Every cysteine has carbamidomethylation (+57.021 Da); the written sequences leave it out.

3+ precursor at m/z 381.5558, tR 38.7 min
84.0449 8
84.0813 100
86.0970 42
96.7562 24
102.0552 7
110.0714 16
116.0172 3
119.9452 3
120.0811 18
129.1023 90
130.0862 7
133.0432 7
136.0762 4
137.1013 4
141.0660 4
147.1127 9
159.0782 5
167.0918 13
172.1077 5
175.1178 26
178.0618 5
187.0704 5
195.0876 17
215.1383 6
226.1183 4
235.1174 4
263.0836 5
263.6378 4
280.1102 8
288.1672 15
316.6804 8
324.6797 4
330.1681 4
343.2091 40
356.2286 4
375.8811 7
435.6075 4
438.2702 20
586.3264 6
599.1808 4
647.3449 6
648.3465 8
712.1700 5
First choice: KEISVDKPAR
Posterior probability: 0.85
PTMs: none
Bonds covered: 3 of 9
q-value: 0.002
Residues the ladder does not order: K1-V5, D6-K7, P8-A9
Marked peaks:
175.1178 → y1
343.2091 → y3
172.1077 → y3²⁺
586.3264 → y5
375.8811 → p-NH3³⁺
330.1681 → int(EIS)
84.0449 → E-H2O immonium
84.0813 → K-NH3 immonium
86.0970 → L/I immonium
102.0552 → E immonium

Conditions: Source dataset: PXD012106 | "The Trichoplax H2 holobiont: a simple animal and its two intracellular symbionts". Organism: Trichoplax sp. H2. Conditions of this sample: material: whole animals. For digestion, trypsin was used. Fragmentation by HCD; spectra measured on Q Exactive.